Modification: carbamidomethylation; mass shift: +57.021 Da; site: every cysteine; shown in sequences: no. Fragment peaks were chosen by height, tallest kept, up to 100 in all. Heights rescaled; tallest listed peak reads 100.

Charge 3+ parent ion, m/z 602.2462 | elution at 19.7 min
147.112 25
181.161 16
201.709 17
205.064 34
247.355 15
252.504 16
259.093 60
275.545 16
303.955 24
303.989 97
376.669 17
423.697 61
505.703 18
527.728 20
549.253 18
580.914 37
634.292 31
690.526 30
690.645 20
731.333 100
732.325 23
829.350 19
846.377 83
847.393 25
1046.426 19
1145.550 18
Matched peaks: 147.112 -> y1 +K | 731.333 -> y7 | 527.728 -> y10++ +GHE | 634.292 -> y12++ +NV | 829.350 -> y16++ | 205.064 -> b2 +M(+15.99)G | 580.914 -> precursor-CH4SO+++
Suggested sequence: M(+15.99)GSMDNVGHEPGDNNSK (very likely)
Molecular formula: C69H109N23O30S2; Calculated monoisotopic mass: 1803.7152 Da; Backbone bonds with an ion: 6 of 16; From protein: Microtubule-associated protein (map4l, E7FBI2); Organism: Danio rerio; Order not shown by the fragments: S3-D5, N6-V7, G8-E10, P11-S16

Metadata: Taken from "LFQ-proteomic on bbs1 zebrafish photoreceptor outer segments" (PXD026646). The sample under study is from Danio rerio. Sample details: material: photoreceptor outer segments (retina); genotype: bbs1 knockout; time: adult, 5 months; extract: sucrose gradient enriched outer segments. Digestion enzyme: trypsin. Recorded with HCD fragmentation (instrument: Q Exactive HF).